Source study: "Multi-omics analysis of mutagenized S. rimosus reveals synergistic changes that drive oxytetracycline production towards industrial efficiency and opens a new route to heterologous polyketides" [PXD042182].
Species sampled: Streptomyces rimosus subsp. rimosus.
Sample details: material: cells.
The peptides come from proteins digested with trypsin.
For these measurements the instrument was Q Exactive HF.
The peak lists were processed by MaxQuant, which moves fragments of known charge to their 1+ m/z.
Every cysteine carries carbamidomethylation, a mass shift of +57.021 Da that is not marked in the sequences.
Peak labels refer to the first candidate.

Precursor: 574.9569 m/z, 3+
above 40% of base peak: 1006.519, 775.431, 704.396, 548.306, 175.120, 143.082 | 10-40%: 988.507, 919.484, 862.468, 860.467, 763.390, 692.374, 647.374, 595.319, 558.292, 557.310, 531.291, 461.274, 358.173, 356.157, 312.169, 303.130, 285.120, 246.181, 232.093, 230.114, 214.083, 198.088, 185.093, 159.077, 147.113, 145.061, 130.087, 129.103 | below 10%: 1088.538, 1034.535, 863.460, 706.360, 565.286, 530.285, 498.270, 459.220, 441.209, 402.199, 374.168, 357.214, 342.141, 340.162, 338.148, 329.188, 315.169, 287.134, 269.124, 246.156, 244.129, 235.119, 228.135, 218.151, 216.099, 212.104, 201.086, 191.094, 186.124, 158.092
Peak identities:
mz,ion
175.120,y1
498.270,y4
595.319,y5
692.374,y6
860.467,y8
186.124,b2
158.092,y1-NH3
287.134,y2-NH3
Likeliest peptide: GKQGEPHEPAPPPPER
Estimated probability: 90%
Alternative assignments: -
Mods: none
Calculated mass: 1721.8485 Da
Explained intensity: 16%
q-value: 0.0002
From protein: Uncharacterized protein (SRIMR7_13465, A0ABY3Z3V8)
Residues: 59-74
Species: Streptomyces rimosus
Measured neutral mass: 1721.849 Da